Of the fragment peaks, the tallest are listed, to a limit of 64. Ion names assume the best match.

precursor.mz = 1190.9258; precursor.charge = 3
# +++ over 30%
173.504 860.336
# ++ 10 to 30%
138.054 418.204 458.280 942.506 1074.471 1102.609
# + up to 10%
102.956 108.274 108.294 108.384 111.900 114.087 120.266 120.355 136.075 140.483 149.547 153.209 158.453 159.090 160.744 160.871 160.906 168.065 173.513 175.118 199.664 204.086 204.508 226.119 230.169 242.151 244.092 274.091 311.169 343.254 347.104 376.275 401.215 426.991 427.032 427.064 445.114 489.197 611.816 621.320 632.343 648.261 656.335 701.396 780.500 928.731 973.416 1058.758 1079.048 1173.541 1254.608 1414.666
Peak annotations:
175.12,y1 +R
418.20,y3 +NE
648.26,y5 +DD
860.34,y7 +PD
973.42,y8 +I
1074.47,y9 +T
1173.54,y10 +V
1414.67,y12 +IQ
343.25,b1 +(+229.16)-I
458.28,b2 +N(+0.98)
632.34,b4 +SS
942.51,b7 +PNV
242.15,internal IQ
244.09,internal NE
311.17,internal PNV
230.17,intact tag
Candidate sequences:
1) (+229.16)-IN(+0.98)SSPNVNTTASGVEDLNIIQVTIPDDDNER	strong, 90%
Chemical formula: C146[13C]4H245N40[15N]O59
Calculated mass: 3569.7536 Da
Precursor error: +0.6 ppm
Intensity explained: 45%
Backbone bonds with an ion: 12 of 30
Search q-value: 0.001
Protein's organism: Homo sapiens
Order taken from the database: P5-V7, N8-I19, I20-Q21, P25-D26, N29-E30

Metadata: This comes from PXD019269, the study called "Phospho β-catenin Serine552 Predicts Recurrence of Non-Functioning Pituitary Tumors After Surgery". This sample is of Homo sapiens origin. Sample conditions: material: pituitary tumour tissue; clinical group: non-functioning pituitary tumour; extract: TiO2 phosphopeptide enrichment; tmt channels: non-invasive/non-recurrent (126), invasive (127, 129), recurrent (130); fraction: bRPLC fraction 12. Digested with trypsin. Which instrument and fragmentation? LTQ Orbitrap and HCD.